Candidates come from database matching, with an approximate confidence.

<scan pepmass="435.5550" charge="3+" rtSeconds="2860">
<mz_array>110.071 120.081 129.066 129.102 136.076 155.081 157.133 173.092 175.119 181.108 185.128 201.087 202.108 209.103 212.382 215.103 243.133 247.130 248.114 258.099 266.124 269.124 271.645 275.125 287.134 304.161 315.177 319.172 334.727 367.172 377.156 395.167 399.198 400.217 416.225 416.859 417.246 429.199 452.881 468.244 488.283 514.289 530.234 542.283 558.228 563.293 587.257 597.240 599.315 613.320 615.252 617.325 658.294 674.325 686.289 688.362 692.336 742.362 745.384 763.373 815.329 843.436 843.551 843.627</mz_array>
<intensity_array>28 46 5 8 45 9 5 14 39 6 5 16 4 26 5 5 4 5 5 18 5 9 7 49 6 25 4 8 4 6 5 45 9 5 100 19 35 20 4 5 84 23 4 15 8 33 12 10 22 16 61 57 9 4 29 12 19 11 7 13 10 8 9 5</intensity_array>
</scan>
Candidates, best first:
#1 HHPGIAEFPSRG (high, 99%)
Formula: C58H85N19O16
Precursor error: +0.8 ppm
Intensity explained: 36%
Backbone bonds with an ion: 7 of 11
Protein: Fibrinogen alpha chain (FGA, P02671)
Protein's organism: Homo sapiens
Order not fixed by the main ion series: P3-G4, S10-G12
Peak annotations: 319.172: y3, 416.225: y4, 563.293: y5, 692.336: y6, 763.373: y7, 275.125: b2, 429.199: b4, 215.103: b4²⁺, 542.283: b5, 271.645: b5²⁺, 613.320: b6, 742.362: b7, 399.198: y4-NH3, 674.325: y6-H2O, 247.130: a2, 514.289: a5, 468.244: int PGIAE, 110.071: immonium H, 120.081: immonium F

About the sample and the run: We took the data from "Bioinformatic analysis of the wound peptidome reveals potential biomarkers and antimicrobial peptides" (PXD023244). Species sampled: Homo sapiens. Experimental condition: material: wound fluid; method: Q Exactive HF-X, label free, data-dependent acquisition. No protease step here; the peptides were measured undigested.